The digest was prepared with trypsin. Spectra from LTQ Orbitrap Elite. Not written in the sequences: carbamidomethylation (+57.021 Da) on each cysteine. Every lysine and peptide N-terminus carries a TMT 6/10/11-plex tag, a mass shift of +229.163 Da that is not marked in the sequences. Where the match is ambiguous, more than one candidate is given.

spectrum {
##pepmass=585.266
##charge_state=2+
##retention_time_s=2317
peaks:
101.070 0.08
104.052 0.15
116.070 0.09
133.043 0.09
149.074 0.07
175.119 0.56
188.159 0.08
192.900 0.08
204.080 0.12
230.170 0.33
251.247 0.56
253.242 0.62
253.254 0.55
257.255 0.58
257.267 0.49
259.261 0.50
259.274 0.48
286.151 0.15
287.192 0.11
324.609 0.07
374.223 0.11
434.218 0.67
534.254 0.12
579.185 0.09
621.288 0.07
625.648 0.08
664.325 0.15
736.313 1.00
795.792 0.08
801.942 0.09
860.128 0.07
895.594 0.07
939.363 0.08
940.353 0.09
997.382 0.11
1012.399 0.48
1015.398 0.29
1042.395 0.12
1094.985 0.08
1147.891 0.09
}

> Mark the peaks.
y1 +R 175.12; y3 +MQ 434.22; b1 +G 287.19; b2 +S 374.22; b3 +C 534.25; b4 +S 621.29; b5 +D 736.31; y2-NH3 286.15; imm Q 101.07; imm M 104.05; imm C(cam) 133.04; cleaved tag 230.17

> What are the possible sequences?
GSCSDMQR
Confidence: high